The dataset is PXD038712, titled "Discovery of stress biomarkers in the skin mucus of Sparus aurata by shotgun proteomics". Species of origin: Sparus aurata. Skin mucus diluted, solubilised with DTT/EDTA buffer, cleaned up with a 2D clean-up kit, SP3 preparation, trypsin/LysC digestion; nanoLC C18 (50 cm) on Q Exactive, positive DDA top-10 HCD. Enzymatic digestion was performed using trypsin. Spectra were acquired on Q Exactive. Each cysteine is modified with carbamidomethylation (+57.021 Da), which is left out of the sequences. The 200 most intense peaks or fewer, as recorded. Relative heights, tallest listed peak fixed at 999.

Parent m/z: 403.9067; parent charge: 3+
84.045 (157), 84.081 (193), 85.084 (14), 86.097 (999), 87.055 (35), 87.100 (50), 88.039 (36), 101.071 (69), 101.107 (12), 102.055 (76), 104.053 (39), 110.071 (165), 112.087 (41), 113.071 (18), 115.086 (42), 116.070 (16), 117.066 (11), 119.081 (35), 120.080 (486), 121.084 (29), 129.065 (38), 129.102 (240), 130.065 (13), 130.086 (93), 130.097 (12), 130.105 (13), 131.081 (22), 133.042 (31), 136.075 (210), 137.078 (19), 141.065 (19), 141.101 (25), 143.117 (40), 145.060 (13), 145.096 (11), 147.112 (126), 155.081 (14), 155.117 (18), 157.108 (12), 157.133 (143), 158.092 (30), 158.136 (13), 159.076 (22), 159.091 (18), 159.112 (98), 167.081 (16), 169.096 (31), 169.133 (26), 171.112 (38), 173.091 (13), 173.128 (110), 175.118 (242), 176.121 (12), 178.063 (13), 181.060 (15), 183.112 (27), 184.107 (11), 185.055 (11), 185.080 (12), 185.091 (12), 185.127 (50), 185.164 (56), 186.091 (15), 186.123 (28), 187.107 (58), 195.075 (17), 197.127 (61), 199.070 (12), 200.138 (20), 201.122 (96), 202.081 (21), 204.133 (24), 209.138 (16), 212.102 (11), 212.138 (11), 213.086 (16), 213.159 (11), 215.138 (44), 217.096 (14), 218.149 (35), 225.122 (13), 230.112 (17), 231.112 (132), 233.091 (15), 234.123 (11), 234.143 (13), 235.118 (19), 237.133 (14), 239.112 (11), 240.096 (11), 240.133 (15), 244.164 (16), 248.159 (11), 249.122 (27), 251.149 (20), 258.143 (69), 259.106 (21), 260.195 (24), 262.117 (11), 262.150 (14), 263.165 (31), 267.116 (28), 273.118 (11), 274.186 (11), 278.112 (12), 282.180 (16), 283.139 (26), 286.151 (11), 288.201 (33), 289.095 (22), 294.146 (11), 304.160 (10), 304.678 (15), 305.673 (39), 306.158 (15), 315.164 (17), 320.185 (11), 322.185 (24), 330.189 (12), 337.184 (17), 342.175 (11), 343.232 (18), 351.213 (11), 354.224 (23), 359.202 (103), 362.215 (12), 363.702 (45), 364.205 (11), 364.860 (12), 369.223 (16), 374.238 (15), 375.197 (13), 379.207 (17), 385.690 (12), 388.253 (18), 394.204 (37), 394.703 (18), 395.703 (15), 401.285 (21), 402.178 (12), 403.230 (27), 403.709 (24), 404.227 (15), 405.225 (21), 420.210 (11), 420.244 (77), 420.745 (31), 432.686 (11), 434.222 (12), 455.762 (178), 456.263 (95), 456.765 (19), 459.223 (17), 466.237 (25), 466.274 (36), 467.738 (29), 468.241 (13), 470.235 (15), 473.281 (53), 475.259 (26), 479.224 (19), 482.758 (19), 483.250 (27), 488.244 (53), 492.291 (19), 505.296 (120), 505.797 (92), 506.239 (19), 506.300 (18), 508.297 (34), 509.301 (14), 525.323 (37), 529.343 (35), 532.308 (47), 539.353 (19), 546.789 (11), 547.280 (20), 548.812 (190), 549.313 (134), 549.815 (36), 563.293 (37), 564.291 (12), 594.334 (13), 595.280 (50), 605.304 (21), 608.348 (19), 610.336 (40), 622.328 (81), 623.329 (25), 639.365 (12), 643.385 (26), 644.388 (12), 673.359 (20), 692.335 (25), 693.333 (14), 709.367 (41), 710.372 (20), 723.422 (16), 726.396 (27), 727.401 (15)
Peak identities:
y1 +R 175.118
y4 +PPR 525.323
y4^2 263.165
y5 +N 639.365
y5^2 320.185
y6 +S 726.396
y6^2 363.702
y7^2 +I 420.244
y8^2 +A 455.762
y9^2 +V 505.296
y10^2 +S 548.812
b2 +IS 201.122
y1-18 157.108
y1-17 158.092
y4-17 508.297
y6-17 709.367
b2-18 183.112
b3-18 282.180
a2 173.128
internal-SVA-18 240.133
internal-SVA 258.143
internal-ISN 315.164
internal-PPR 351.213
L/I immonium 86.097
N immonium 87.055
R-17 immonium 112.087
L/I immonium iso1 87.100
y1 iso1 176.121
y6^2 iso1 364.205
y7^2 iso1 420.745
y8^2 iso1 456.263
y8^2 iso2 456.765
y9^2 iso1 505.797
y9^2 iso2 506.300
y4-17 iso1 509.301
y10^2 iso1 549.313
y10^2 iso2 549.815
y6-17 iso1 710.372
y6 iso1 727.401
Match: ISVAISNPPRR
Conf.: near certain, 99%
Alternatives: none close
Mods: none | Mass error: -0.6 ppm | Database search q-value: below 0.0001 | Protein match: Spliceosome associated factor 3, U4/U6 recycling protein (SART3, A0A671X2E6) | Protein positions: 853-863 | Measured neutral mass: 1208.698 Da